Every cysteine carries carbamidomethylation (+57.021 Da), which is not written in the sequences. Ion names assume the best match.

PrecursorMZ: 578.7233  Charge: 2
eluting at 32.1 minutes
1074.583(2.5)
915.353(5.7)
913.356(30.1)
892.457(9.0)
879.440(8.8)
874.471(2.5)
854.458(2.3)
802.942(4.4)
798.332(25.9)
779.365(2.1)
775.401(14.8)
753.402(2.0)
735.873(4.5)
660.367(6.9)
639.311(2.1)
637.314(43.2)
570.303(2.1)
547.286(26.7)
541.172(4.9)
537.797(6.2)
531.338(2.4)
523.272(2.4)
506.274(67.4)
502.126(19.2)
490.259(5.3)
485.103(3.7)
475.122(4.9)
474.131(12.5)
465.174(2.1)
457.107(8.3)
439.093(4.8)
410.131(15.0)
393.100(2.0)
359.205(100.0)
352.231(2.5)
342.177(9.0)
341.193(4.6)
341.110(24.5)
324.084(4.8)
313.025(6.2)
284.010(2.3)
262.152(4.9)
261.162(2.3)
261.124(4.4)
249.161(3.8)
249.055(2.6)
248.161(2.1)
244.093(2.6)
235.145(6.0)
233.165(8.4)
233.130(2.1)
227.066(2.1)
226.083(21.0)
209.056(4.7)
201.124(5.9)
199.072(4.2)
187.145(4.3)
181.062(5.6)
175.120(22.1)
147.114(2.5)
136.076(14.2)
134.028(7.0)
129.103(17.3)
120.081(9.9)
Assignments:
y1 +R 175.120
y2 +S 262.152
y3 +P 359.205
y4 +F 506.274
y5 +M 637.314
y3-H2O 341.193
y3-NH3 342.177
b2-H2O 227.066
b4-H2O 502.126
Imm-F 120.081
Possible identities:
#1 EN(deam)DCMFPSR (65%)
#2 ENDCMFPSR isolated at M+1 (30%)
The 1 Da shift has two readings: isotope or deamidation.
Protein match: Protein O-glucosyltransferase 1 (POGLUT1, Q8NBL1) | Position in protein: 99-107 | Observed mass: 1155.432 Da

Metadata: Sample: Homo sapiens. Proteolytic enzyme: trypsin. How were the ions fragmented? By HCD.